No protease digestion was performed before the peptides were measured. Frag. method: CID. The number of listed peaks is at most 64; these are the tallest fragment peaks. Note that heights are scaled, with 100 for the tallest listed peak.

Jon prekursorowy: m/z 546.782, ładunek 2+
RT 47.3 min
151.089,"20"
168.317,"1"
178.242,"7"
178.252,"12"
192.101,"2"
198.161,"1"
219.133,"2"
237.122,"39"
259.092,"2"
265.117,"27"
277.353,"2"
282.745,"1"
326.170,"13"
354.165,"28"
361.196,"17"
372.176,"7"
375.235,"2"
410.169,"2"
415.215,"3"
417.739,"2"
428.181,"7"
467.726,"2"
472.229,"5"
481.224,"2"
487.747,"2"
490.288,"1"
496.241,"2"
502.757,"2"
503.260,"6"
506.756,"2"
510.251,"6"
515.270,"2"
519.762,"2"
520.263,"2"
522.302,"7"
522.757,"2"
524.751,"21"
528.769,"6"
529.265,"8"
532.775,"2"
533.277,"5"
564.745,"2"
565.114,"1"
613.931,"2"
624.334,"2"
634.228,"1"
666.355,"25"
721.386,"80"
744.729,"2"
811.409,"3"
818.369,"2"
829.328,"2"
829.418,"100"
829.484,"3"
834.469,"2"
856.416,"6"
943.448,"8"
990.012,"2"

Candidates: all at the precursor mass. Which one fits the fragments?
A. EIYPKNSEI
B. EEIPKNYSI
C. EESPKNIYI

Candidate B.

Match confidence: confident, 99%
Peak assignments: y6 721.386; b3-H2O 354.165; y6++ 361.196; b8-H2O 943.448; b3 372.176; PKNY internal 503.260; b7-H2O 856.416; b8-H2O++ 472.229; y4 496.241; y7 834.469; b2 259.092; y5 624.334; y2 219.133; y7++ 417.739
Another precursor seems to contribute: TYYGSFVTR/2 at m/z 547.27, with b2 265.117; y3 375.235; b3 428.181; y4 522.302; y6 666.355; b7 818.369; y7 829.418